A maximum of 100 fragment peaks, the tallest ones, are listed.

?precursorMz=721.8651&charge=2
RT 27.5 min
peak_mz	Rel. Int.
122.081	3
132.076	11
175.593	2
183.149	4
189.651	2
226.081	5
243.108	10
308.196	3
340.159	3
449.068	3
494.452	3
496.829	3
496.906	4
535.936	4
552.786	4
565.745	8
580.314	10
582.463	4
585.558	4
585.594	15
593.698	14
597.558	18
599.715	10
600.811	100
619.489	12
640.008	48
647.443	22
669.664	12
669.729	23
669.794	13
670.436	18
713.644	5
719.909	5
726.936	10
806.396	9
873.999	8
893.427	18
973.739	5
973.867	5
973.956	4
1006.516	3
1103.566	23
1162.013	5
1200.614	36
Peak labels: y7+ = 806.396, y8+ +S = 893.427, y9+ +L = 1006.516, y10+ +P = 1103.566, y11+ +P = 1200.614, y11++ = 600.811, b2+ +NQ = 243.108, b3+ +P = 340.159, b2-NH3+ = 226.081, internal PPL = 308.196
Sequence: NQPPLSGAVMWSR (90%)
Modifications: none | Chemical formula: C63H99N19O18S | Calculated monoisotopic mass: 1441.7136 Da | Precursor mass error: +1.4 ppm | Explained intensity: 40% | Protein: Dynein heavy chain (SS50377_12114, V6LU11) | Residues: 671-683 | Taxon: Spironucleus salmonicida

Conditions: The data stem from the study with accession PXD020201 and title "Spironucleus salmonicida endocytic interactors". Source organism: Spironucleus salmonicida. Native anti-HA co-immunoprecipitation from wild-type and HA-CHC transgenic S. salmonicida trophozoites without cross-linking; SDS-PAGE, Instant blue staining, in-gel trypsin digestion; label-free LC-MS/MS on Orbitrap Fusion Lumos; Scaffold spectral-count filtering. Sample conditions: extract: native anti-HA co-immunoprecipitation eluate. Enzyme used for proteolysis: trypsin. Spectra were acquired on Orbitrap Fusion Lumos.